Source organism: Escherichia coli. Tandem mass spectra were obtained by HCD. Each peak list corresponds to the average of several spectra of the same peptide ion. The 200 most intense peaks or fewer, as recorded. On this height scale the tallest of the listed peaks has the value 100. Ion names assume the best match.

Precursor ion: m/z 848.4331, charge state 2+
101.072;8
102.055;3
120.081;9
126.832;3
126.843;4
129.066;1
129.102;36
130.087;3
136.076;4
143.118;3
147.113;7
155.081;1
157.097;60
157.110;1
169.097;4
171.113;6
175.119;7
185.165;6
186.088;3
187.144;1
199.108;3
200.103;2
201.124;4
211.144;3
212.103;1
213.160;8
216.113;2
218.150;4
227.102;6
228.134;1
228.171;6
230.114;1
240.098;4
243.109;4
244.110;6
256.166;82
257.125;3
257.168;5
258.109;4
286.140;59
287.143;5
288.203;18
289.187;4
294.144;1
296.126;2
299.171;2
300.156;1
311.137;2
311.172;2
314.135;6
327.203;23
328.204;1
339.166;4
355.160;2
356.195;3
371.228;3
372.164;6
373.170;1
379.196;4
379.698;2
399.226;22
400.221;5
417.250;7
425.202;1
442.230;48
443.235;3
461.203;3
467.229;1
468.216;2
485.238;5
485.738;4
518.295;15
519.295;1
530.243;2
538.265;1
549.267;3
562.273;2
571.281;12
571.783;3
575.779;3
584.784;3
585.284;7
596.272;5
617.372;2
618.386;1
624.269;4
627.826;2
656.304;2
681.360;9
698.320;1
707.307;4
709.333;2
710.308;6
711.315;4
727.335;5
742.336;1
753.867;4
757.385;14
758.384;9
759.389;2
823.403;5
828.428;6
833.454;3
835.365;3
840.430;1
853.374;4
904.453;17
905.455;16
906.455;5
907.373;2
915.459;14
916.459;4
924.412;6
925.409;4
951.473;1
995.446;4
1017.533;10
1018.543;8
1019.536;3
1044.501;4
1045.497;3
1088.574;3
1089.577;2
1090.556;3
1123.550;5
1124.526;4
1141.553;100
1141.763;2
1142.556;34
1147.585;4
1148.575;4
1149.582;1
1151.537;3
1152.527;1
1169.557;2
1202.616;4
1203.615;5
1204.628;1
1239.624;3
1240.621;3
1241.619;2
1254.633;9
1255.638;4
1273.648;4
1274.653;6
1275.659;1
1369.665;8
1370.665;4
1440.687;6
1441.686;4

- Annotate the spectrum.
  1141.553 → y(10)+
256.166 → b(2)+
157.097 → b(1)+
286.140 → int(VAD)
442.230 → b(4)+
129.102 → a(1)+
1142.556 → y(10)+ 13C
327.203 → b(3)+
399.226 → int(VADL)
518.295 → y(5)+
915.459 → y(8)+
571.281 → y(10)++
1254.633 → y(11)+
120.081 → immonium F
681.360 → y(6)+
1369.665 → y(12)+
101.072 → immonium Q
147.113 → y(1)+
417.250 → y(4)+
828.428 → y(7)+
227.102 → int(PE)
314.135 → int(PES)
228.171 → a(2)+
171.113 → int(VA)
1123.550 → y(10)-H2O+
257.168 → b(2)+ 13C
400.221 → y(4)-NH3+
287.143 → int(VAD) 13C
916.459 → y(8)+ 13C
218.150 → y(2)+
1370.665 → y(12)+ 13C
1044.501 → y(9)+
1255.638 → y(11)+ 13C
624.269 → int(PESFY)
289.187 → y(3)+
136.076 → immonium Y
1124.526 → y(10)-NH3+
201.124 → y(2)-NH3+
443.235 → b(4)+ 13C
130.087 → y(1)-NH3+
143.118 → int(VA-CO)
461.203 → int(PESF)
571.783 → y(10)++ 13C
1045.497 → y(9)+ 13C
102.055 → immonium E
199.108 → int(PE-CO)
211.144 → int(LP)
562.273 → y(10)-H2O++
296.126 → int(PES-H2O)
200.103 → int(QA)
311.137 → int(FY)
627.826 → y(11)++
328.204 → b(3)+ 13C
519.295 → y(5)+ 13C
212.103 → int(TQ-H2O)
300.156 → int(ADL)
230.114 → int(TQ)

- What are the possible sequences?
  1. [Carbamyl]-LVADLPESFYTQAAK, 0.99

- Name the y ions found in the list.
  y1, y2, y3, y4, y5, y6, y7, y8, y9, y10, y11 and y12.

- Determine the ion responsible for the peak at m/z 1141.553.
  The signal at m/z 1141.553 is annotated y(10)+: the last 10 residues (PESFYTQAAK), charge 1+.

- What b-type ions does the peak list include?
  b1, b2, b3 and b4.

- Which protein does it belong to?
  Probable acrylyl-CoA reductase AcuI (acuI, P26646), residues 282 to 296.